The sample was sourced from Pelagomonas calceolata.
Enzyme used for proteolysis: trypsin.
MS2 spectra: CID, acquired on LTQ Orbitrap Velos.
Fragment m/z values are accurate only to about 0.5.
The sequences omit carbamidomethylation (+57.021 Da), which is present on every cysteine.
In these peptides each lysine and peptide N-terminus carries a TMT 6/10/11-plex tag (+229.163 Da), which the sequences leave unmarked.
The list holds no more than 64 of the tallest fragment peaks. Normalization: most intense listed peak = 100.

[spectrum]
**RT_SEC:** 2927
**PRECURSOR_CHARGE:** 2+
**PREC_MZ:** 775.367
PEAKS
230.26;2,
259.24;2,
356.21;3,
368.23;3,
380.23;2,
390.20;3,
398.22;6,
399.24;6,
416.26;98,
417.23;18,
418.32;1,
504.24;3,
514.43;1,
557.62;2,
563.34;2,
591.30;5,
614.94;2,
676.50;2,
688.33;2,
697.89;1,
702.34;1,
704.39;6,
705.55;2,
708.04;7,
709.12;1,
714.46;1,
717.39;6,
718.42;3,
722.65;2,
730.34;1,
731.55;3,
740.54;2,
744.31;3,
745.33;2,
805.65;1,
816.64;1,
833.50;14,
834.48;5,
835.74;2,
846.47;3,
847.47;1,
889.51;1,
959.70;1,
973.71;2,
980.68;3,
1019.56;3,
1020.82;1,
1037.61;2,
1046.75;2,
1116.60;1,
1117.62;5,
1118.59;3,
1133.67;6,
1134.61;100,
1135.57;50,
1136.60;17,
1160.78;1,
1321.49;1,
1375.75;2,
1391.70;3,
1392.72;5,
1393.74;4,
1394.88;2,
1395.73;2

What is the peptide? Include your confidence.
{"CNSIEWDPSGR": "99%"}

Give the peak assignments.
b1+ (390.20), y4-H2O+ (398.22), y4-NH3+ (399.24), y4+ (416.26), y4+ isotope (417.23), b2+ (504.24), b3+ (591.30), b4+ (704.39), b4+ isotope (705.55), y6+ (717.39), y6+ isotope (718.42), b5+ (833.50), b5+ isotope (834.48), y7+ (846.47), y7+ isotope (847.47), b6+ (1019.56), b7-NH3+ (1117.62), b7-NH3+ isotope (1118.59), b7+ (1134.61), b7+ isotope (1135.57)

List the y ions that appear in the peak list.
y4, y6 and y7.